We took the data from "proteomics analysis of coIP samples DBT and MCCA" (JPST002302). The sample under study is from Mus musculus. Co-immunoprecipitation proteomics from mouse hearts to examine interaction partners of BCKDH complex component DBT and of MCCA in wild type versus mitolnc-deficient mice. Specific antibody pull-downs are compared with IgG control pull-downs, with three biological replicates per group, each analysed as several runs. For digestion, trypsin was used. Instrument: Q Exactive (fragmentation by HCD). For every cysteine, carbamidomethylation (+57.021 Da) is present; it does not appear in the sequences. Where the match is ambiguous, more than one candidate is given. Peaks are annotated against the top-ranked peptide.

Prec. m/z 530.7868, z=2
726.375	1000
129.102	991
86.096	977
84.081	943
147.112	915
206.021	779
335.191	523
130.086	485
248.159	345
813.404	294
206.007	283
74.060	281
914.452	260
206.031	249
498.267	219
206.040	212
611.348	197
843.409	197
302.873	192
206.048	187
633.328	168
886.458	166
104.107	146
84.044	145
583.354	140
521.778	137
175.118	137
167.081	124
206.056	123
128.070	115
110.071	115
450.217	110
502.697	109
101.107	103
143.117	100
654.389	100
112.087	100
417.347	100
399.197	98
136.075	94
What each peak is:
  147.112 y1
  248.159 y2
  335.191 y3
  450.217 y4
  399.197 b3
  498.267 b4
  611.348 b5
  726.375 b6
  813.404 b7
  914.452 b8
  129.102 y1-H2O
  130.086 y1-NH3
  583.354 a5
  886.458 a8
  521.778 precursor-H2O^2
  74.060 imm(T)
  84.044 imm(E-H2O)
  84.081 imm(K-NH3)
  86.096 imm(L/I)
  101.107 imm(K)
  112.087 imm(R-NH3)
Ranked matches: {"[Acetyl]-RAEVLDSTK": "65%", "none of these": "35%"}
Measured neutral mass: 1059.559 Da